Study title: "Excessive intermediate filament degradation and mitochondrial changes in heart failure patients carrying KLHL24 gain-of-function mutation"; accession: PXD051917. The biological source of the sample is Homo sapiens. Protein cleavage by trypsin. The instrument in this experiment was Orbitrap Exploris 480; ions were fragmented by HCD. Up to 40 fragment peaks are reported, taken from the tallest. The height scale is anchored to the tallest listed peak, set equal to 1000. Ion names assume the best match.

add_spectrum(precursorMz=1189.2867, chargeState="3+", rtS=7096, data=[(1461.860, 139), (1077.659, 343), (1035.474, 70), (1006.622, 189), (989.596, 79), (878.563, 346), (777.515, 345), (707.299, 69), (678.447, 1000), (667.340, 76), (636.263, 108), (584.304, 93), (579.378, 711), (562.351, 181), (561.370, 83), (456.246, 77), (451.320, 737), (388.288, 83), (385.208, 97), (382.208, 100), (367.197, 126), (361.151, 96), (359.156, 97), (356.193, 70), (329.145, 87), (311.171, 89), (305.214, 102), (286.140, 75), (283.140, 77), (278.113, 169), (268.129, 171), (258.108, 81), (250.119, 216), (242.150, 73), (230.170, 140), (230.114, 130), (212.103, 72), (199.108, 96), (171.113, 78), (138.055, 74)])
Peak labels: 171.11 int. LG, 199.11 int. PT, 212.10 int. TQ-H2O, 230.11 int. TQ, 242.15 int. LQ, 250.12 a2+, 258.11 int. QE, 268.13 int. PTS-H2O, 278.11 b2+, 286.14 int. PTS, 305.21 whole tag, 329.15 int. QEA, 356.19 int. LQN, 359.16 int. TQE, 361.15 b3-H2O+, 385.21 int. PTSV, 451.32 y1+, 456.25 int. PTSVA, 561.37 y2-H2O+, 562.35 y2-NH3+, 579.38 y2+, 584.30 int. PTSVAQ, 636.26 b5+, 678.45 y3+, 707.30 b6+, 777.52 y4+, 878.56 y5+, 989.60 y6-NH3+, 1006.62 y6+, 1035.47 b10+, 1077.66 y7+, 1461.86 y11+
Top candidate: NYTQEASLGALQNLTAGSGPMPTSVAQTVVQK(+304.21), probability 0.90
Intensity explained: 89%; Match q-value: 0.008; From protein: Plakophilin-2 (PKP2, Q99959); Position in protein: 696-727; Stretches of unproven order: N1-Y2, T3-E5, S7-A10, L11-M21, P22-V25